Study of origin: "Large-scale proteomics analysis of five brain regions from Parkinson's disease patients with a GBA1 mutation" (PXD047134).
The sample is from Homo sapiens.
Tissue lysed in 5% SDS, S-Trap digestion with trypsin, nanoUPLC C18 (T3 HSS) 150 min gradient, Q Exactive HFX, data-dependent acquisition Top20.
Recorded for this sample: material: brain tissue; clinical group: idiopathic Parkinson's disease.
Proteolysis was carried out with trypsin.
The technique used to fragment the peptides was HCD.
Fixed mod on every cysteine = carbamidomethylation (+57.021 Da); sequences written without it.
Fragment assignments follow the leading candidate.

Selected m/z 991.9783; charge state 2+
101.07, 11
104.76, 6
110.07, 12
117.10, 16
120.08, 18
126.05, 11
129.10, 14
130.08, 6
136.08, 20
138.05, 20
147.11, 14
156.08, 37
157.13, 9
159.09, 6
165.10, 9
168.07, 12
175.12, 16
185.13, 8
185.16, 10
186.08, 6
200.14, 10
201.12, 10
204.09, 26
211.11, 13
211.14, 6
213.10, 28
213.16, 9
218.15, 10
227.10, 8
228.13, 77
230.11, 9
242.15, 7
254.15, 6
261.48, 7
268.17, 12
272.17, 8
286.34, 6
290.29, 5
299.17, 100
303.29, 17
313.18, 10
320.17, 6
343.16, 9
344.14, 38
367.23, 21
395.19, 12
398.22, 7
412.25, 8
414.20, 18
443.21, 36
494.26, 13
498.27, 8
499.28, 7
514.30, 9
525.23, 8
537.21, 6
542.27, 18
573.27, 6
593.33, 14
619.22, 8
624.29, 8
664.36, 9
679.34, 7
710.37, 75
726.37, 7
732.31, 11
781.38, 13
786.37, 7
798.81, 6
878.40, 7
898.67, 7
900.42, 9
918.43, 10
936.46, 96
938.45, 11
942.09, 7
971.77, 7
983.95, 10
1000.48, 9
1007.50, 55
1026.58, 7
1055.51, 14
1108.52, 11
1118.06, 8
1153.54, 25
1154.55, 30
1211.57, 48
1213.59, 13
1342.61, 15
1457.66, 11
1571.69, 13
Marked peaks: 156.08: y1 +H, 213.10: y2 +G, 344.14: y3 +M, 443.21: y4 +V, 542.27: y5 +V, 710.37: y7 +PA, 936.46: y9 +PE, 1007.50: y10 +A, 1154.55: y11 +F, 1211.57: y12 +G, 1342.61: y13 +M, 1457.66: y14 +D, 1571.69: y15 +N, 786.37: y15(2+), 878.40: y17(2+) +AL, 228.13: b2 +VQ, 299.17: b3 +A, 412.25: b4 +L, 211.11: b2-NH3, 624.29: b6-NH3, 200.14: a2, 157.13: internal AL-CO, 185.13: internal AL, 227.10: internal PE, 268.17: internal PAV, 343.16: internal LND, 367.23: internal PAVV, 395.19: internal APEP, 414.20: internal ALND, 494.26: internal PEPAV, 498.27: internal PAVVM, 593.33: internal PEPAVV, 101.07: imm Q, 110.07: imm H, 120.08: imm F
What it could be:
#1 VQALNDMGFAPEPAVVMGH	very high
Elemental formula: C87H135N23O26S2 | Calculated mass: 1981.9390 Da | From protein: Neuronal cell adhesion molecule (NRCAM, Q92823) | Species: Homo sapiens | Peptide ends: one end was not made by the enzyme | Order not shown by the fragments: V1-Q2, P11-E12, P13-A14